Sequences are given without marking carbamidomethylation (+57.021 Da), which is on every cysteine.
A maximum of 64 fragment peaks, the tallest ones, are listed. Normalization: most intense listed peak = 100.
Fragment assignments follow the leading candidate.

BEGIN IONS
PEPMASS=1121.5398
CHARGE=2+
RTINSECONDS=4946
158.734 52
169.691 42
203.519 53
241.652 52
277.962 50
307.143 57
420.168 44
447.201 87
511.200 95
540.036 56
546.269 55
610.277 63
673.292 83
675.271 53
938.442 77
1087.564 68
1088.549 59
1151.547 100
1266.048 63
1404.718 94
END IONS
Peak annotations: 307.14: y_2 +CK, 511.20: y_4 +M(+15.99)G, 610.28: y_5 +V, 938.44: y_9, 1151.55: y_12 +GGV, 675.27: b_7, 447.20: y_4-CH4SO, 546.27: y_5-CH4SO
Ranked matches:
1. TPGSTCAVFGLGGVGLSAVM(+15.99)GCK | 90%
Modified residues: oxidation on M20
Elemental formula: C94H156N26O31S3
Calculated mass: 2241.0592 Da
Precursor error: +2.6 ppm
Share of listed intensity explained: 45%
Neutral mass: 2241.065 Da
Residues the ladder does not order: T1-A7, V8-L11, G12-V14, G15-A18, M20-G21, C22-K23

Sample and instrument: Origin (species): Homo sapiens. Conditions of this sample: strain: SGBS; material: differentiating adipocytes (cells); treatment: adipogenic differentiation; extract: acetyl-lysine immunoaffinity enriched peptides. Proteolytic enzyme: trypsin. Run on Q Exactive HF.